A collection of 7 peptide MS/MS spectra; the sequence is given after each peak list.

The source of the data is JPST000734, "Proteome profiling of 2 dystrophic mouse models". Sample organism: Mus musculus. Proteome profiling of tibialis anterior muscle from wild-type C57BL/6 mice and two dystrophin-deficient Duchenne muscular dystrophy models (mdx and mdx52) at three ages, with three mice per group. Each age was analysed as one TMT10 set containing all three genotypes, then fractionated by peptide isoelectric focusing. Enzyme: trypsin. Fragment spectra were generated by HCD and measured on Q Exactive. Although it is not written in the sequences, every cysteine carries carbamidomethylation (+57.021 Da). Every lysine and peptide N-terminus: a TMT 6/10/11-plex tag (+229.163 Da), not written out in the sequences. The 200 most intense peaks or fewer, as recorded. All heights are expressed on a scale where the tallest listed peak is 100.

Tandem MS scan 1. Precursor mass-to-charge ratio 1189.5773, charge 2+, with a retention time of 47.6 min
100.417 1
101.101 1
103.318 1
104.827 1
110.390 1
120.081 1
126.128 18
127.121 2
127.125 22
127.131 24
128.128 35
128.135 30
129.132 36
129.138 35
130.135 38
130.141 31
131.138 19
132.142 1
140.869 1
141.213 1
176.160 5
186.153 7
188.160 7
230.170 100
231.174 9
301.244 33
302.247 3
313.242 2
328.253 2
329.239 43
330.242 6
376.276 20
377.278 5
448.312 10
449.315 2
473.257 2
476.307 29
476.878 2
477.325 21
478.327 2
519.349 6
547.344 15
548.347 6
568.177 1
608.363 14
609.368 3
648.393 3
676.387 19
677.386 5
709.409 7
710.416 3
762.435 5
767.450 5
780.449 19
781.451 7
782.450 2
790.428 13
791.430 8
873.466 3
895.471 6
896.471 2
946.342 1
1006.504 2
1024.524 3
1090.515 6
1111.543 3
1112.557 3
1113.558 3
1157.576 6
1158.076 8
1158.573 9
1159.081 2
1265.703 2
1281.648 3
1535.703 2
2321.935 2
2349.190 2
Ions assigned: y1+ +K (376.276), y2+ +T (477.325), y3+ +M (608.363), y4+ +T (709.409), y5+ +A (780.449), y6+ +D (895.471), y7+ +E (1024.524), y8+ +S (1111.543), y10+ +GL (1281.648), b1+ +V (329.239), b2+ +F (476.307), b3+ +A (547.344), b4+ +E (676.387), b5+ +N (790.428), y5-H2O+ (762.435), y7-H2O+ (1006.504), b6-CH4SO+ (873.466), b8-CH4SO+ (1090.515), a1+ (301.244), a2+ (448.312), a3+ (519.349), a4+ (648.393), prec-CH4SO++ (1157.576), immonium F (120.081), cleaved tag (230.170), tag reporter (126.128), tag reporter (127.121), tag reporter (127.125), tag reporter (127.131), tag reporter (128.128), tag reporter (128.135), tag reporter (129.132), tag reporter (129.138), tag reporter (130.135), tag reporter (130.141), tag reporter (131.138), tag reporter iso1 (132.142), cleaved tag iso1 (231.174), a1+ iso1 (302.247), b1+ iso1 (330.242), y1+ iso1 (377.278), a2+ iso1 (449.315), y2+ iso1 (478.327), b3+ iso1 (548.347), y3+ iso1 (609.368), b4+ iso1 (677.386), y4+ iso1 (710.416), y5+ iso1 (781.451), y5+ iso2 (782.450), b5+ iso1 (791.430), y6+ iso1 (896.471), prec-CH4SO++ iso1 (1158.076), prec-CH4SO++ iso2 (1158.573), prec-CH4SO++ iso3 (1159.081)
Rank 1: VFAENM[Oxidation]CGLSEDATMTK, probability 0.99
PTMs: oxidation on M6
Theoretical neutral mass: 2377.1370 Da
Cleavages seen: 14 of 16
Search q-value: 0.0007

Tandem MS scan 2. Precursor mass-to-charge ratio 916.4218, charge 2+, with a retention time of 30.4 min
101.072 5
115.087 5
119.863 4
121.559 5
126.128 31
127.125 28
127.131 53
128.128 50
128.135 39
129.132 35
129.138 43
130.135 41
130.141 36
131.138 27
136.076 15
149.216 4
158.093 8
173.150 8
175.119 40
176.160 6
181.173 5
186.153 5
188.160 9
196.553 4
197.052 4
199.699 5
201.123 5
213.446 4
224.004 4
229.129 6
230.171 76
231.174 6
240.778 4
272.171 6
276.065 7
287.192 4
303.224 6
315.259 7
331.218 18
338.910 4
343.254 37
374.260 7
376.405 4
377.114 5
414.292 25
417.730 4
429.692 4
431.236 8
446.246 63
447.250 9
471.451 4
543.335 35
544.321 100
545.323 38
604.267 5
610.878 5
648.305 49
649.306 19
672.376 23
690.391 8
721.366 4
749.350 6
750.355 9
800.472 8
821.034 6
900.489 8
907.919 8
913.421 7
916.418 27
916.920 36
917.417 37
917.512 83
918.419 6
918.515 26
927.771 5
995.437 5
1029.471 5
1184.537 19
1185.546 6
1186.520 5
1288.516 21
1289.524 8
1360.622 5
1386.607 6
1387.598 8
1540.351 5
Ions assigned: y1+ +R (175.119), y4+ +GQA (431.236), y5+ +I (544.321), y10+ (1184.537), y12+ +SD (1386.607), b1+ +T (331.218), b2+ +D (446.246), b4+ +SD (648.305), b5+ +T (749.350), b9+ (1288.516), y1-NH3+ (158.093), y2-NH3+ (229.129), a1+ (303.224), prec++ (916.418), internal CD (276.065), internal TCD (377.114), immonium Q (101.072), immonium Y (136.076), cleaved tag (230.171), tag reporter (126.128), tag reporter (127.125), tag reporter (127.131), tag reporter (128.128), tag reporter (128.135), tag reporter (129.132), tag reporter (129.138), tag reporter (130.135), tag reporter (130.141), tag reporter (131.138), cleaved tag iso1 (231.174), b2+ iso1 (447.250), y5+ iso1 (545.323), b4+ iso1 (649.306), prec++ iso1 (916.920), prec++ iso2 (917.417), y10+ iso1 (1185.546), b9+ iso1 (1289.524), y12+ iso1 (1387.598)
Rank 1: TDSDTYTCDIGQAR, probability 0.99
PTMs: only the fixed ones
Theoretical neutral mass: 1830.8257 Da
Cleavages seen: 7 of 13
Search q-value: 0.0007

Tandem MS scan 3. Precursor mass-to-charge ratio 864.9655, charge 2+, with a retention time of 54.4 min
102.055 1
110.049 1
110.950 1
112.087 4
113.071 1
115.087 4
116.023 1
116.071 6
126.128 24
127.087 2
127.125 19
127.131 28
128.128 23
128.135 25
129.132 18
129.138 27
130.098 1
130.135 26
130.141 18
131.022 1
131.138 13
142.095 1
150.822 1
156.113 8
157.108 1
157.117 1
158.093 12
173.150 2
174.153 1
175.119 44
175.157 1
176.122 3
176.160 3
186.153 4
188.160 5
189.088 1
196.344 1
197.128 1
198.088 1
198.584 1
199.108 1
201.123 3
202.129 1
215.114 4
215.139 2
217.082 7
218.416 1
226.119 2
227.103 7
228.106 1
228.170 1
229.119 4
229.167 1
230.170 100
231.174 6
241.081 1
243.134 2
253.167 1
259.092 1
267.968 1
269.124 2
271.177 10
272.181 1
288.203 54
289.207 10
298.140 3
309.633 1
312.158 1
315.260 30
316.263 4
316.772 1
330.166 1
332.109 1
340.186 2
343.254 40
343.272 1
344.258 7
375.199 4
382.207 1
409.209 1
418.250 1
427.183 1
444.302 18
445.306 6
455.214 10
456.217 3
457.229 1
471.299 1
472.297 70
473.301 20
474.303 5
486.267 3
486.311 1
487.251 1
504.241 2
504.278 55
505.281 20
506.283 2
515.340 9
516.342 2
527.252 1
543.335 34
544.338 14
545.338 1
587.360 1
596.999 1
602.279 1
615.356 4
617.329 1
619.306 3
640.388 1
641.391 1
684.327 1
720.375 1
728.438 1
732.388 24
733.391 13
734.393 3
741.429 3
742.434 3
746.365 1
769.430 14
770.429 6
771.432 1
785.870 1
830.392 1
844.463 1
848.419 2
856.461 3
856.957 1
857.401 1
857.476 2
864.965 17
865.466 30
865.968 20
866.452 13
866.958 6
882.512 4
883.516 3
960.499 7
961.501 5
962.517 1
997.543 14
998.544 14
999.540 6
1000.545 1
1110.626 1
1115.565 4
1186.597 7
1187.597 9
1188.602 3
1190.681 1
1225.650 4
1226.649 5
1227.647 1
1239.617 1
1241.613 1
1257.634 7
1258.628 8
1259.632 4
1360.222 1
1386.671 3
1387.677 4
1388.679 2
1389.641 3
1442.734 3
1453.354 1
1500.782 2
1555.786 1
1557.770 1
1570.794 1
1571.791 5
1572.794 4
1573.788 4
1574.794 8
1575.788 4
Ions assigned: y1+ +R (175.119), y2+ +L (288.203), y4+ +SE (504.278), y5+ +D (619.306), y6+ +L (732.388), y8+ +LD (960.499), y10+ +PE (1186.597), y11+ +A (1257.634), y12+ +E (1386.671), b1+ +L (343.254), b2+ +E (472.297), b3+ +A (543.335), b4+ +P (640.388), b5+ +E (769.430), b6+ +L (882.512), b7+ +D (997.543), b8+ +L (1110.626), b9+ +D (1225.650), y1-H2O+ (157.108), y1-NH3+ (158.093), y2-NH3+ (271.177), y4-H2O+ (486.267), y4-NH3+ (487.251), y5-NH3+ (602.279), y7-NH3+ (830.392), y11-H2O+ (1239.617), a1+ (315.260), a2+ (444.302), a3+ (515.340), prec++ (864.965), internal SE-CO (189.088), internal PE-CO (199.108), internal LD-CO (201.123), internal EL-CO (215.139), internal SE (217.082), internal PE (227.103), internal LD (229.119), internal EL (243.134), internal EAP (298.140), internal SEL-H2O (312.158), internal SEL (330.166), internal DSE (332.109), internal PEL (340.186), internal EAPE (427.183), internal PELD (455.214), internal LDLD (457.229), immonium E (102.055), immonium R-NH3 (112.087), cleaved tag (230.170), tag reporter (126.128), tag reporter (127.125), tag reporter (127.131), tag reporter (128.128), tag reporter (128.135), tag reporter (129.132), tag reporter (129.138), tag reporter (130.135), tag reporter (130.141), tag reporter (131.138), y1+ iso1 (176.122), internal LD-CO iso1 (202.129), internal PE iso1 (228.106), cleaved tag iso1 (231.174), y2-NH3+ iso1 (272.181), y2+ iso1 (289.207), a1+ iso1 (316.263), b1+ iso1 (344.258), a2+ iso1 (445.306), internal PELD iso1 (456.217), b2+ iso1 (473.301), b2+ iso2 (474.303), y4+ iso1 (505.281), y4+ iso2 (506.283), a3+ iso1 (516.342), b3+ iso1 (544.338), b3+ iso2 (545.338), y6+ iso1 (733.391), y6+ iso2 (734.393), b5+ iso1 (770.429), b5+ iso2 (771.432), prec++ iso1 (865.466), prec++ iso2 (865.968), b6+ iso1 (883.516), y8+ iso1 (961.501), b7+ iso1 (998.544), b7+ iso2 (999.540), b7+ iso3 (1000.545), y10+ iso1 (1187.597), y10+ iso2 (1188.602), b9+ iso1 (1226.649), b9+ iso2 (1227.647), y11+ iso1 (1258.628), y11+ iso2 (1259.632), y12+ iso1 (1387.677), y12+ iso2 (1388.679)
Rank 1: LEAPELDLDSELR, probability 0.99
PTMs: only the fixed ones
Theoretical neutral mass: 1727.9144 Da
Cleavages seen: 11 of 12
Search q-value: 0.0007

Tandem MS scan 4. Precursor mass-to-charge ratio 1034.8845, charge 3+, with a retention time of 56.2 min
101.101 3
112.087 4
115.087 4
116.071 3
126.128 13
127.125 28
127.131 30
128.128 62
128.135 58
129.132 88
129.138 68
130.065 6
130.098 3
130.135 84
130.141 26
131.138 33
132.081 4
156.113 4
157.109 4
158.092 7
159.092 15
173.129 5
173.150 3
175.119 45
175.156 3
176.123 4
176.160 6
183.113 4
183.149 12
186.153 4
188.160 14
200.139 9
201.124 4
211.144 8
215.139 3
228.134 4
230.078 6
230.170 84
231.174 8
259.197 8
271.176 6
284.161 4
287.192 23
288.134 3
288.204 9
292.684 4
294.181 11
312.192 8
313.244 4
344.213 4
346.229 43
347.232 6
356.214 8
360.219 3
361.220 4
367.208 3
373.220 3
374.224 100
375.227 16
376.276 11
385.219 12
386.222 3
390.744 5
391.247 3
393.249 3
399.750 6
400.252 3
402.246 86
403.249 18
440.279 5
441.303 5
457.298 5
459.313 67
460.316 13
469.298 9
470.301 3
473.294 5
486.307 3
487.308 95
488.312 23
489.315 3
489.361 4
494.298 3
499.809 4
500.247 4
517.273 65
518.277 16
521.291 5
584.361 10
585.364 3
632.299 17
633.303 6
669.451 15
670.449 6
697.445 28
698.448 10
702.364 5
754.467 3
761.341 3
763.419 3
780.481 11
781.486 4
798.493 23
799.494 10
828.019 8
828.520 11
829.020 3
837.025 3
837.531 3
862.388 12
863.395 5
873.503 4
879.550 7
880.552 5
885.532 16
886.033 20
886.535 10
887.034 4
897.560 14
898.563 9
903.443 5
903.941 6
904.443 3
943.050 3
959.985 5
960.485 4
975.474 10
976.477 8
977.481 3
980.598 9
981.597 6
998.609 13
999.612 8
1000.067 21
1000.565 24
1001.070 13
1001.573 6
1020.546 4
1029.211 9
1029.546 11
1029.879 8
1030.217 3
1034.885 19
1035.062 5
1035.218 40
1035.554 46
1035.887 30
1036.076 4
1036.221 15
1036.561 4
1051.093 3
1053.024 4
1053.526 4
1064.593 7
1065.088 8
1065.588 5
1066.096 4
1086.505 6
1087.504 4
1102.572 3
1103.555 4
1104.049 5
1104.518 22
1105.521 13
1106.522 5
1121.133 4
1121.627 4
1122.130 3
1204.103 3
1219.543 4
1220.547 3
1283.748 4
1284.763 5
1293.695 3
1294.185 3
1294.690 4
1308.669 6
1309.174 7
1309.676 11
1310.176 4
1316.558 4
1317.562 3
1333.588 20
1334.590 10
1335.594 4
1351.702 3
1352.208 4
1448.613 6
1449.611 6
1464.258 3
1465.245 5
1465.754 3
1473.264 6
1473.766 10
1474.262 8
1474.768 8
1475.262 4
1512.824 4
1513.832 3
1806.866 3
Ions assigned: y1+ +R (175.119), y2+ +I (288.204), y3+ +N (402.246), y4+ +D (517.273), y5+ +D (632.299), y6+ +E (761.341), y7+ +T (862.388), y8+ +I (975.474), y9+ +E (1104.518), y10+ +D (1219.543), y11+ +N (1333.588), y12+ +D (1448.613), y13++ +K (903.443), y14++ +L (959.985), y15++ +W (1053.024), y16++ +T (1103.555), y20++ (1308.669), b1+ +G (287.192), b2+ +S (374.224), b3+ +L (487.308), b4+ +P (584.361), b5+ +I (697.445), b6+ +T (798.493), b7+ +V (897.560), b8+ +T (998.609), b11++ +WLK (828.019), b12++ +D (885.532), b14++ +ND (1000.067), b15++ +E (1064.593), b16++ +I (1121.133), b19++ +TED (1293.695), y1-H2O+ (157.109), y1-NH3+ (158.092), y2-NH3+ (271.176), y3-NH3+ (385.219), y4-NH3+ (500.247), y9-H2O+ (1086.505), y11-NH3+ (1316.558), b2-H2O+ (356.214), b3-H2O+ (469.298), b6-H2O+ (780.481), b7-H2O+ (879.550), b8-H2O+ (980.598), a1+ (259.197), a2+ (346.229), a3+ (459.313), a5+ (669.451), prec-NH3+++ (1029.211), prec+++ (1034.885), internal SL-CO (173.129), internal SL-H2O (183.113), internal LP-CO (183.149), internal NI-CO (200.139), internal SL (201.124), internal LP (211.144), internal IT (215.139), internal NI (228.134), internal DN (230.078), internal TW (288.134), internal PIT-H2O (294.181), internal PIT (312.192), internal KD (473.294), internal KDND (702.364), immonium R-NH3 (112.087), immonium W (159.092), cleaved tag (230.170), tag reporter (126.128), tag reporter (127.125), tag reporter (127.131), tag reporter (128.128), tag reporter (128.135), tag reporter (129.132), tag reporter (129.138), tag reporter (130.135), tag reporter (130.141), tag reporter (131.138), y1+ iso1 (176.123), cleaved tag iso1 (231.174), a2+ iso1 (347.232), b2+ iso1 (375.227), y3-NH3+ iso1 (386.222), y3+ iso1 (403.249), a3+ iso1 (460.316), b3-H2O+ iso1 (470.301), b3+ iso1 (488.312), b3+ iso2 (489.315), y4+ iso1 (518.277), b4+ iso1 (585.364), y5+ iso1 (633.303), a5+ iso1 (670.449), b5+ iso1 (698.448), b6-H2O+ iso1 (781.486), b6+ iso1 (799.494), b11++ iso1 (828.520), b11++ iso2 (829.020), y7+ iso1 (863.395), b7-H2O+ iso1 (880.552), b12++ iso1 (886.033), b12++ iso2 (886.535), b12++ iso3 (887.034), b7+ iso1 (898.563), y13++ iso1 (903.941), y13++ iso2 (904.443), y14++ iso1 (960.485), y8+ iso1 (976.477), y8+ iso2 (977.481), b8-H2O+ iso1 (981.597), b8+ iso1 (999.612), b14++ iso1 (1000.565), b14++ iso2 (1001.070), b14++ iso3 (1001.573), prec-NH3+++ iso1 (1029.546), prec-NH3+++ iso2 (1029.879), prec-NH3+++ iso3 (1030.217), prec+++ iso1 (1035.218), prec+++ iso2 (1035.554), prec+++ iso3 (1035.887), y15++ iso1 (1053.526), b15++ iso1 (1065.088), b15++ iso2 (1065.588), b15++ iso3 (1066.096), y9-H2O+ iso1 (1087.504), y16++ iso1 (1104.049), y9+ iso1 (1105.521), y9+ iso2 (1106.522), b16++ iso1 (1121.627), b16++ iso2 (1122.130), y10+ iso1 (1220.547), b19++ iso1 (1294.185), b19++ iso2 (1294.690), y20++ iso1 (1309.174), y20++ iso2 (1309.676), y20++ iso3 (1310.176), y11-NH3+ iso1 (1317.562), y11+ iso1 (1334.590), y11+ iso2 (1335.594), y12+ iso1 (1449.611)
Rank 1: GSLPITVTWLKDNDEITEDDNIR, probability 0.99
PTMs: only the fixed ones
Theoretical neutral mass: 3101.6287 Da
Cleavages seen: 22 of 22
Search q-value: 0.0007

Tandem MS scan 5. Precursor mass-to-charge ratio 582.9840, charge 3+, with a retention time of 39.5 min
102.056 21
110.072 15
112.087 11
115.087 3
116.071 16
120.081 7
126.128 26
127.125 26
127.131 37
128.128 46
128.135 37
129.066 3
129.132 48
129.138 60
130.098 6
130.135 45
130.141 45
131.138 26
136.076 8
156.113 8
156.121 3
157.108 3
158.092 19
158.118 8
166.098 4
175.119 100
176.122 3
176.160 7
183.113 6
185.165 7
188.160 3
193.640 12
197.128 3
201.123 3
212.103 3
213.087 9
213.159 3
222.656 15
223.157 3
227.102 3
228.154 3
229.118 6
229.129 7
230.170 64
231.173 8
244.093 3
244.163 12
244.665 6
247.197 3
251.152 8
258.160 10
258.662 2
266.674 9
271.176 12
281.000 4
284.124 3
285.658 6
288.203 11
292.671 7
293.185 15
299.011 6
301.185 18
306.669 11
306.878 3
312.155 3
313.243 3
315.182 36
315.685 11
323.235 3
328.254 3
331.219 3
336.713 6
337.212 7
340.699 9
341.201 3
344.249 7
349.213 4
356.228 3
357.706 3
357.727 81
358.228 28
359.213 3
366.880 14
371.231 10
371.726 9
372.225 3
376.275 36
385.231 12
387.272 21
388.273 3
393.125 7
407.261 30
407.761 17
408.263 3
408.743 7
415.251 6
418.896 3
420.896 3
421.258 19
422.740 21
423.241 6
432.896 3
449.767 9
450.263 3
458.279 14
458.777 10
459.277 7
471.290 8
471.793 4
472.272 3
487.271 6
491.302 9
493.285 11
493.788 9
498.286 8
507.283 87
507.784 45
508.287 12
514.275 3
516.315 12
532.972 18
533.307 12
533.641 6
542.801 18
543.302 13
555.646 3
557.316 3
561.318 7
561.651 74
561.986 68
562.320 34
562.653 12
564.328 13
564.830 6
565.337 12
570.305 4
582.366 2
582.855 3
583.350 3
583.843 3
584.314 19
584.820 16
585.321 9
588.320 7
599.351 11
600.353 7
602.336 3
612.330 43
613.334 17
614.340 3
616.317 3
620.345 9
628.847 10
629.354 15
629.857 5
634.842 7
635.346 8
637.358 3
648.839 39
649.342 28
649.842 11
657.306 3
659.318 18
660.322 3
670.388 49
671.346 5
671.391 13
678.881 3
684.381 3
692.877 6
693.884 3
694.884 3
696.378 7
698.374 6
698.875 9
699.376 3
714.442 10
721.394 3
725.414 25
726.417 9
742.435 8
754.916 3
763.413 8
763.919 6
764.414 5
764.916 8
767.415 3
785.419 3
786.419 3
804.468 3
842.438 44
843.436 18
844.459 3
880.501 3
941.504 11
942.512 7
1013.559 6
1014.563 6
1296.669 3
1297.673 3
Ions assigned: y1+ +R (175.119), y2+ +L (288.203), y3+ +V (387.272), y4+ +E (516.315), b1++ +R (193.640), b2++ +E (258.160), b3+ +N (629.354), b3++ (315.182), b4+ +I (742.435), b4++ (371.726), b5++ +V (421.258), b6++ +G (449.767), b7+ +D (1013.559), b7++ (507.283), b8++ +A (542.801), b9++ +M[Oxidation] (616.317), y1-H2O+ (157.108), y1-NH3+ (158.092), y2-NH3+ (271.176), y5-CH4SO+ (599.351), y6-CH4SO+ (670.388), y7-CH4SO+ (785.419), y8-CH4SO+ (842.438), y9-CH4SO+ (941.504), y12-CH4SO+ (1297.673), b2-NH3+ (498.286), b3-NH3+ (612.330), b3-NH3++ (306.669), b4-NH3+ (725.414), b10-CH4SO+ (1296.669), a4+ (714.442), prec-CH4SO+++ (561.651), internal GDA (244.093), immonium E (102.056), immonium R-NH3 (112.087), cleaved tag (230.170), tag reporter (126.128), tag reporter (127.125), tag reporter (127.131), tag reporter (128.128), tag reporter (128.135), tag reporter (129.132), tag reporter (129.138), tag reporter (130.135), tag reporter (130.141), tag reporter (131.138), y1+ iso1 (176.122), cleaved tag iso1 (231.173), b2++ iso1 (258.662), b3++ iso1 (315.685), b4++ iso1 (372.225), y3+ iso1 (388.273), b7++ iso1 (507.784), b7++ iso2 (508.287), b8++ iso1 (543.302), prec-CH4SO+++ iso1 (561.986), prec-CH4SO+++ iso2 (562.320), prec-CH4SO+++ iso3 (562.653), y5-CH4SO+ iso1 (600.353), b3-NH3+ iso1 (613.334), b3-NH3+ iso2 (614.340), y6-CH4SO+ iso1 (671.391), b4-NH3+ iso1 (726.417), y8-CH4SO+ iso1 (843.436), y9-CH4SO+ iso1 (942.512), b7+ iso1 (1014.563)
Rank 1: RENIVGDAM[Oxidation]EVLR, probability 0.99
PTMs: oxidation on M9
Theoretical neutral mass: 1745.9297 Da
Cleavages seen: 12 of 12
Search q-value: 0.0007

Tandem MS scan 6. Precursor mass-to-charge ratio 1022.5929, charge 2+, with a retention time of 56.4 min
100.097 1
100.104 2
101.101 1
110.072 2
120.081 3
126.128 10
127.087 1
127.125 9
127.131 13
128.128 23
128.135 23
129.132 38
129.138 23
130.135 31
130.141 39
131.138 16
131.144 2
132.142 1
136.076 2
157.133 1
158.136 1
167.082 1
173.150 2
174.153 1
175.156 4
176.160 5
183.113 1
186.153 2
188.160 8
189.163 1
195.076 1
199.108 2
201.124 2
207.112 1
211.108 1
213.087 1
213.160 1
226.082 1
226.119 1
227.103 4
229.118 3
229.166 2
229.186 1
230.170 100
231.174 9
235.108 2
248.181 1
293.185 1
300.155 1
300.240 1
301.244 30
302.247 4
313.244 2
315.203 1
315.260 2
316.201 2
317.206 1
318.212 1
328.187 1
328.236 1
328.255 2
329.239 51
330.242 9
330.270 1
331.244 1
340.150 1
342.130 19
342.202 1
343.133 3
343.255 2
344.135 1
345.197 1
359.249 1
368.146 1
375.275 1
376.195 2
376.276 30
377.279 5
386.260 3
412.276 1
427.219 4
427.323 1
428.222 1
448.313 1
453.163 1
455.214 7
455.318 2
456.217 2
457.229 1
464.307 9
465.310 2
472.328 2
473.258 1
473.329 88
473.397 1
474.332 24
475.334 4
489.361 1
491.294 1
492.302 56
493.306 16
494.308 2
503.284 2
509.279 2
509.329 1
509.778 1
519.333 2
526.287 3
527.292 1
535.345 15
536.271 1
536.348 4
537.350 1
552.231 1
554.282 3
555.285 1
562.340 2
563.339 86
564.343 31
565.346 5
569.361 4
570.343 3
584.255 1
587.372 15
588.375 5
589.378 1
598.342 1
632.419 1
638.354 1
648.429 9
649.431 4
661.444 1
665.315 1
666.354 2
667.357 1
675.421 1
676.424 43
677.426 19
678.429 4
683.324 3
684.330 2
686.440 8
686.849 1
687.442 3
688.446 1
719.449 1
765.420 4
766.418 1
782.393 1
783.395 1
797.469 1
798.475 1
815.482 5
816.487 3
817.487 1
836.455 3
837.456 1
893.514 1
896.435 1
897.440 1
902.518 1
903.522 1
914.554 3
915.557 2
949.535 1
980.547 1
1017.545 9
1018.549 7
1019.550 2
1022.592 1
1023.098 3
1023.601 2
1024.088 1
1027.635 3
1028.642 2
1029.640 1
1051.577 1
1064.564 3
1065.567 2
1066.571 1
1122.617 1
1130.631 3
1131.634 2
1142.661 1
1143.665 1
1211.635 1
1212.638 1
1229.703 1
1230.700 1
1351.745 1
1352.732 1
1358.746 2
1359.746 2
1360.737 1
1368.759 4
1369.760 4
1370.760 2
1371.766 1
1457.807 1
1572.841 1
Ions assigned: y1+ +K (376.276), y2+ +P (473.329), y3+ +N (587.372), y4+ +V (686.440), y5+ +E (815.482), y6+ +V (914.554), y7+ +L (1027.635), y8+ +D (1142.661), y10+ +PE (1368.759), b1+ +V (329.239), b2+ +Y (492.302), b3+ +A (563.339), b4+ +L (676.424), b6+ +PE (902.518), b7+ +D (1017.545), b8+ +L (1130.631), b9+ +V (1229.703), b10+ +E (1358.746), b11+ +V (1457.807), y1-NH3+ (359.249), y2-H2O+ (455.318), y3-H2O+ (569.361), y3-NH3+ (570.343), y5-H2O+ (797.469), a1+ (301.244), a2+ (464.307), a3+ (535.345), a4+ (648.429), prec++ (1022.592), internal PE-CO (199.108), internal DL-CO (201.124), internal YA-CO (207.112), internal LV (213.160), internal PE (227.103), internal DL (229.118), internal YA (235.108), internal DLV (328.187), internal PED (342.130), internal LVE (342.202), internal LPED (455.214), internal EDLV (457.229), internal PEDLV (554.282), internal PEDLVE (683.324), immonium Y (136.076), cleaved tag (230.170), tag reporter (126.128), tag reporter (127.125), tag reporter (127.131), tag reporter (128.128), tag reporter (128.135), tag reporter (129.132), tag reporter (129.138), tag reporter (130.135), tag reporter (130.141), tag reporter (131.138), tag reporter (131.144), tag reporter iso1 (132.142), cleaved tag iso1 (231.174), a1+ iso1 (302.247), b1+ iso1 (330.242), b1+ iso2 (331.244), internal PED iso1 (343.133), internal PED iso2 (344.135), y1+ iso1 (377.279), internal LPED iso1 (456.217), a2+ iso1 (465.310), y2+ iso1 (474.332), y2+ iso2 (475.334), b2+ iso1 (493.306), b2+ iso2 (494.308), a3+ iso1 (536.348), a3+ iso2 (537.350), internal PEDLV iso1 (555.285), b3+ iso1 (564.343), b3+ iso2 (565.346), y3+ iso1 (588.375), y3+ iso2 (589.378), a4+ iso1 (649.431), b4+ iso1 (677.426), b4+ iso2 (678.429), internal PEDLVE iso1 (684.330), y4+ iso1 (687.442), y4+ iso2 (688.446), y5+ iso1 (816.487), y5+ iso2 (817.487), b6+ iso1 (903.522), y6+ iso1 (915.557), b7+ iso1 (1018.549), b7+ iso2 (1019.550), y7+ iso1 (1028.642), y7+ iso2 (1029.640), b8+ iso1 (1131.634), b9+ iso1 (1230.700), b10+ iso1 (1359.746), y10+ iso1 (1369.760), y10+ iso2 (1370.760), y10+ iso3 (1371.766)
Rank 1: VYALPEDLVEVNPK, probability 0.99
PTMs: only the fixed ones
Theoretical neutral mass: 2043.1658 Da
Cleavages seen: 12 of 13
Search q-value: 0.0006

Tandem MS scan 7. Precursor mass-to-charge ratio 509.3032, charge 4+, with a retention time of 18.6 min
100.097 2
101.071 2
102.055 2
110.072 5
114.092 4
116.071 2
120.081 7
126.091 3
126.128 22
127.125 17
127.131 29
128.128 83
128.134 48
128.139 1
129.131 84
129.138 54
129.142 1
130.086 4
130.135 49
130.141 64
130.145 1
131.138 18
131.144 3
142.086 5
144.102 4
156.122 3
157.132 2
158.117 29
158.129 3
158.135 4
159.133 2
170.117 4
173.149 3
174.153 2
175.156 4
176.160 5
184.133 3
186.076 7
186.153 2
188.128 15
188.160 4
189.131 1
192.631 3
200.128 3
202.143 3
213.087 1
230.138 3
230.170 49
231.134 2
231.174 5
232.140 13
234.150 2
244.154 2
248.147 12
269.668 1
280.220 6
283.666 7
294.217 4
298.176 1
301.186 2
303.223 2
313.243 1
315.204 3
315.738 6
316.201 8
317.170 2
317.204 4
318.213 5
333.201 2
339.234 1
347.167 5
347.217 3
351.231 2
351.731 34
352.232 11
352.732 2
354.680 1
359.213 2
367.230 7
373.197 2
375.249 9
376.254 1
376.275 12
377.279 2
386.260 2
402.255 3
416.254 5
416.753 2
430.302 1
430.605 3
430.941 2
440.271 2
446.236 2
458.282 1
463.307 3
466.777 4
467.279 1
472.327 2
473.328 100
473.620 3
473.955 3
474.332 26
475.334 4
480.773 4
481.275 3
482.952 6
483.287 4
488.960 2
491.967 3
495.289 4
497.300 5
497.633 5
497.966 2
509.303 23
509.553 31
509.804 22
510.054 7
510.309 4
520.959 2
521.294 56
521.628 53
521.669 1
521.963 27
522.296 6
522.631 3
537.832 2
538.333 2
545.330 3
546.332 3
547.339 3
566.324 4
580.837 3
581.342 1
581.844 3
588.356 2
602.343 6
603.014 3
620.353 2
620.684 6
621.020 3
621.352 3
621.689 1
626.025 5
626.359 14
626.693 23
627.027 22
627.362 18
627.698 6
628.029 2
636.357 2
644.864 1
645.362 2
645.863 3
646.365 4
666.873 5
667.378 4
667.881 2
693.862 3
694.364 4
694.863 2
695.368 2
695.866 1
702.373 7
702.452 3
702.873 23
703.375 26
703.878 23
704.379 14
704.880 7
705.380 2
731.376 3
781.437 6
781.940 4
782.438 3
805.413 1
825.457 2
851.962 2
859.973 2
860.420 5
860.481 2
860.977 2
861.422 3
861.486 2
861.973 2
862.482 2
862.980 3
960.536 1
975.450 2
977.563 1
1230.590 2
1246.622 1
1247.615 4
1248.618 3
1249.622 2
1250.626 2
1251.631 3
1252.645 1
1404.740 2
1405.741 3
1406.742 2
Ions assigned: y1+ +K (376.275), y2+ +P (473.328), y3+ +D (588.356), y5++ +KE (537.832), y7++ +EE (666.873), b1++ +K (294.217), b2+ +D (702.452), b2++ (351.731), b3++ +E (416.254), b4+ +E (960.536), b4++ (480.773), b6+++ +KE (482.952), b7++ +D (781.437), b7+++ (521.294), prec++++ (509.303), internal DEEK (731.376), immonium E (102.055), cleaved tag (230.170), tag reporter (126.128), tag reporter (127.125), tag reporter (127.131), tag reporter (128.128), tag reporter (128.134), tag reporter (128.139), tag reporter (129.131), tag reporter (129.138), tag reporter (129.142), tag reporter (130.135), tag reporter (130.141), tag reporter (130.145), tag reporter (131.138), tag reporter (131.144), cleaved tag iso1 (231.174), b2++ iso1 (352.232), b2++ iso2 (352.732), y1+ iso1 (377.279), b3++ iso1 (416.753), y2+ iso1 (474.332), y2+ iso2 (475.334), b4++ iso1 (481.275), b6+++ iso1 (483.287), prec++++ iso1 (509.553), prec++++ iso2 (509.804), prec++++ iso3 (510.054), b7+++ iso1 (521.628), b7+++ iso2 (521.963), b7+++ iso3 (522.296), y5++ iso1 (538.333), y7++ iso1 (667.378), y7++ iso2 (667.881), b7++ iso1 (781.940), b7++ iso2 (782.438)
Rank 1: KDEEKEDPK, probability 0.99
PTMs: only the fixed ones
Theoretical neutral mass: 2033.1816 Da
Cleavages seen: 7 of 8
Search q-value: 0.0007